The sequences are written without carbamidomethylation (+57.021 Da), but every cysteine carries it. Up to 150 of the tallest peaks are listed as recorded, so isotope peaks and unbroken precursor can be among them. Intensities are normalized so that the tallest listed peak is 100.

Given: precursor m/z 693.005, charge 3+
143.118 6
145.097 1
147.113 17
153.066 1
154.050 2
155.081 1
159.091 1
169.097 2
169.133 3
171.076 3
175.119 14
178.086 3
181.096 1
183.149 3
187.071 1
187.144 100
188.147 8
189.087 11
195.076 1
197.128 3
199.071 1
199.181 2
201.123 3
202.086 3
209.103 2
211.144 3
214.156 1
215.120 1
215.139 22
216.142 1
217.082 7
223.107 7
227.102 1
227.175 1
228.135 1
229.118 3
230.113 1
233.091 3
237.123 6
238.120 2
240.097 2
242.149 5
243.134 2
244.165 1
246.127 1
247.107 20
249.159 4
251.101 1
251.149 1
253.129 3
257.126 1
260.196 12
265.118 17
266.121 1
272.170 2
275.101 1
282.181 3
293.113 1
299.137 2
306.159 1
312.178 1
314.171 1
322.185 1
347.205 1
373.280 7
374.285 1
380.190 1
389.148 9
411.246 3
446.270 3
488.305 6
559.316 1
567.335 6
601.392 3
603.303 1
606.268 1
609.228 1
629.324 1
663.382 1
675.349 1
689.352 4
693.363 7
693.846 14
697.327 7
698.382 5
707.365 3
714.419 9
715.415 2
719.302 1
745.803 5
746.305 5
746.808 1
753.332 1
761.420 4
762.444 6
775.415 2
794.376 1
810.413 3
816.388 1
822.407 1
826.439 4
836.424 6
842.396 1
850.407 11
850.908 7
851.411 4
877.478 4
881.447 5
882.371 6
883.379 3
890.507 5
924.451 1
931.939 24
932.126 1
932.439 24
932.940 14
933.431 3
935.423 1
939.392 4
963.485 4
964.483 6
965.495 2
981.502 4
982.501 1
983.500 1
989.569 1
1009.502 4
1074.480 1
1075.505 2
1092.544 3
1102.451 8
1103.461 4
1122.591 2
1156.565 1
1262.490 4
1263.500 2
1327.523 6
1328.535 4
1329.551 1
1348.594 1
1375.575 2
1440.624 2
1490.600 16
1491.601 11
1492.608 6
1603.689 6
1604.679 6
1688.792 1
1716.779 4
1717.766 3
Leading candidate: TLYGNDRFEGYCIDLLK, 99%
PTMs: only the fixed ones; Formula: C93H141N23O29S; Bonds covered: 10 of 16; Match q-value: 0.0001; Source protein: Glutamate receptor ionotropic, kainate 3 (Grik3, B1AS29); Protein positions: 455-471; Taxon: Mus musculus; Order taken from the database: T1-L2, G4-D6, R7-E9, G10-Y11
Annotated peaks:
- y1 +K, 147.11
- y2 +L, 260.20
- y3 +L, 373.28
- y3²⁺, 187.14
- y4 +D, 488.31
- y5 +I, 601.39
- y6 +C, 761.42
- y8 +GY, 981.50
- y11²⁺ +RFE, 707.37
- y14²⁺ +GND, 850.41
- y15²⁺ +Y, 931.94
- b2 +TL, 215.14
- y8-NH3, 964.48
- y9-H2O, 1092.54
- b2-H2O, 197.13
- int EG, 187.07
- int LL-CO, 199.18
- int ID-CO, 201.12
- int LL, 227.18
- int ID, 229.12
- int CID, 389.15
- b2 M+1, 216.14
- y3 M+1, 374.29
- y14²⁺ M+1, 850.91
- y14²⁺ M+2, 851.41
- y15²⁺ M+1, 932.44
- y15²⁺ M+2, 932.94
- y8 M+1, 982.50
- y8 M+2, 983.50

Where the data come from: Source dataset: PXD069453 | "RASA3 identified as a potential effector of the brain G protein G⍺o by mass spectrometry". Taxonomy: Mus musculus. Recorded for this sample: material: whole brain lysate immunoprecipitate; treatment: control IgG IP; extract: gel plug in-gel tryptic digest. Protease for the digest: trypsin. Analysis was carried out on Q Exactive Plus.